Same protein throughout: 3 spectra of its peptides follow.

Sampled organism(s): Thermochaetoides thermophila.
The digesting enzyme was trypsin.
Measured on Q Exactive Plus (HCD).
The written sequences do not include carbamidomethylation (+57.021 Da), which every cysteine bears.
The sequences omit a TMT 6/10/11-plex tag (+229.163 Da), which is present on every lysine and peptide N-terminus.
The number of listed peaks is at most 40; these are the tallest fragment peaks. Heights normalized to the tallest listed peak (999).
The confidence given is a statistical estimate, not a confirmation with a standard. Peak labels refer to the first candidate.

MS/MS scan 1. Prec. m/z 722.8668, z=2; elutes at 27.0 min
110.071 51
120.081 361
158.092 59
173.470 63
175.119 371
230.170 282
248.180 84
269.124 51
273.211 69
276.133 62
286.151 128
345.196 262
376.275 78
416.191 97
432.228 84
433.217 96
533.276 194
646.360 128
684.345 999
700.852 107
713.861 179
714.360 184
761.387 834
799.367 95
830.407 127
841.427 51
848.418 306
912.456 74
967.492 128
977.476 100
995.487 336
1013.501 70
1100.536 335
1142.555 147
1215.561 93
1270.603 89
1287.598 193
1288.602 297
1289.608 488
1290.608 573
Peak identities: imm F = 120.081, y1-NH3+ = 158.092, y1+ = 175.119, cleaved tag = 230.170, internal FQ = 276.133, y2-NH3+ = 286.151, b1+ = 345.196, b2+ = 432.228, y3-NH3+ = 433.217, b3+ = 533.276, b4+ = 646.360, y5+ = 684.345, precursor-H2O++ = 713.861, precursor-H2O++ isotope = 714.360, b5+ = 761.387, y6+ = 799.367, b6-H2O+ = 830.407, b6+ = 848.418, y7+ = 912.456, a7+ = 967.492, b7-H2O+ = 977.476, b7+ = 995.487, y8+ = 1013.501, y9+ = 1100.536, b8+ = 1142.555, b9+ = 1270.603
Assignment: DSTIDSFFQR
Confidence in the match: firm, 99%
Other contenders: none found

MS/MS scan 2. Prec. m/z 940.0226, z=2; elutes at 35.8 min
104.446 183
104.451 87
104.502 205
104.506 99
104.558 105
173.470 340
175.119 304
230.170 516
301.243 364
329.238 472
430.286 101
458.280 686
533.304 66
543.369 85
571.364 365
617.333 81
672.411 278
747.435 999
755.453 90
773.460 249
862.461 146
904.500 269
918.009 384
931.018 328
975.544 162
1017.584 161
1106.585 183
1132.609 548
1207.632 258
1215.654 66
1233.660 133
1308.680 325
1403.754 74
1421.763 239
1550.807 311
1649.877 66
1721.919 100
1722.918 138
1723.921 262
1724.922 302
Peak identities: y1+ = 175.119, cleaved tag = 230.170, a1+ = 301.243, b1+ = 329.238, a2+ = 430.286, b2+ = 458.280, y5+ = 533.304, a3+ = 543.369, b3+ = 571.364, b4+ = 672.411, y7+ = 747.435, b5-H2O+ = 755.453, b5+ = 773.460, y8+ = 862.461, b6+ = 904.500, precursor-H2O++ = 931.018, y9+ = 975.544, b7+ = 1017.584, y10+ = 1106.585, b8+ = 1132.609, y11+ = 1207.632, b9-H2O+ = 1215.654, b9+ = 1233.660, y12+ = 1308.680, b11+ = 1403.754, y13+ = 1421.763, y14+ = 1550.807
Assignment: VELTTMLDTLGSTLR
Confidence in the match: firm, 99%
Other contenders: none found

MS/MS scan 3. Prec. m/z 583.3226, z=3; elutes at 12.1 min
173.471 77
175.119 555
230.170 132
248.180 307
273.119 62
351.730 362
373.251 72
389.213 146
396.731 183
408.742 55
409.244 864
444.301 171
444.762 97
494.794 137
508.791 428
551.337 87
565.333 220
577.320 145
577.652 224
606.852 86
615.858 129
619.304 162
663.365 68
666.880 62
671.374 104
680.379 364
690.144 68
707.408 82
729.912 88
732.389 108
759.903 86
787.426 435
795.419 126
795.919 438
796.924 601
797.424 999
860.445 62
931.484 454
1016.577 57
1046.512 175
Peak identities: y1+ = 175.119, cleaved tag = 230.170, y2-NH3+ = 273.119, b2++ = 351.730, y3+ = 389.213, b3++ = 409.244, b4++ = 444.762, b5++ = 508.791, b6++ = 565.333, precursor-H2O+++ = 577.320, precursor-NH3+++ = 577.652, b7-H2O++ = 606.852, b7++ = 615.858, y5+ = 619.304, b8-H2O++ = 671.374, b8++ = 680.379, b9++ = 729.912, y6+ = 732.389, b10++ = 787.426, y7+ = 860.445, y8+ = 931.484, b5+ = 1016.577, y9+ = 1046.512
Assignment: KDDAQITEVDR
Confidence in the match: firm, 99%
Other contenders: none found

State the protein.
Phosphatidylserine decarboxylase proenzyme 2 (PSD2, G0SDP0, Chaetomium thermophilum).

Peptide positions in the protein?
VELTTMLDTLGSTLR (560-574), DSTIDSFFQR (575-584), KDDAQITEVDR (1065-1075).

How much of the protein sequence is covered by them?
36 of 1113 amino acid residues (3%).